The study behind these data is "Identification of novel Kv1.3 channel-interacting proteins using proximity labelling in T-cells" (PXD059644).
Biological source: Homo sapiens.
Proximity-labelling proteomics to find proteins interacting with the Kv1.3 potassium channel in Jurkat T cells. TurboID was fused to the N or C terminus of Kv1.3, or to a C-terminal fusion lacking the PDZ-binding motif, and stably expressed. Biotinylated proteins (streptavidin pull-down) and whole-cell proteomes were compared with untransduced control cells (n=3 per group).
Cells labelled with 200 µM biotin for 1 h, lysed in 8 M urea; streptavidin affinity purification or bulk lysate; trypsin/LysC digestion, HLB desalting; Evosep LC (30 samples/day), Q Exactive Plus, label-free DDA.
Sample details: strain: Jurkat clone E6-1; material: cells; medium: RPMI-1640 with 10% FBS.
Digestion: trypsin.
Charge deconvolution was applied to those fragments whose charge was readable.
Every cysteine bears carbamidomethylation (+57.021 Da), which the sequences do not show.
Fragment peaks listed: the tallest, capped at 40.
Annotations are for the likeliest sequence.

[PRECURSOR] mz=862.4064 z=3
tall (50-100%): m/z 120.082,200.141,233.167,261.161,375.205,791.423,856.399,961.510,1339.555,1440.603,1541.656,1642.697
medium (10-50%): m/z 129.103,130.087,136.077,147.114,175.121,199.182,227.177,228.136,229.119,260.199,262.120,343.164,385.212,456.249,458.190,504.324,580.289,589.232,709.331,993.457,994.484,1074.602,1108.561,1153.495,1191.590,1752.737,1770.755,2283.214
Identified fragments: y1+ +R = 175.12 | y4+ +NYQ = 580.29 | y5+ +E = 709.33 | y6+ +F = 856.40 | y7+ +H = 993.46 | y8+ +C = 1153.50 | y10+ +GE = 1339.56 | y11+ +T = 1440.60 | y12+ +T = 1541.66 | y13+ +T = 1642.70 | y14+ +Q = 1770.76 | b2+ +LF = 261.16 | b3+ +N = 375.21 | y14-H2O+ = 1752.74 | a2+ = 233.17 | int. IL-CO = 199.18 | int. NI-CO = 200.14 | int. IL = 227.18 | int. NI = 228.14 | int. LD = 229.12 | int. FN = 262.12 | int. DVQ = 343.16 | int. NILD = 456.25 | imm F = 120.08 | imm Y = 136.08
Peptide: LFNILDVQTTTGECHFENYQR, near certain
Mods: only the fixed ones
Precursor error: -1.6 ppm
Intensity explained: 72%
Backbone bonds with an ion: 13 of 20
Protein's organism: Homo sapiens
Measured neutral mass: 2584.197 Da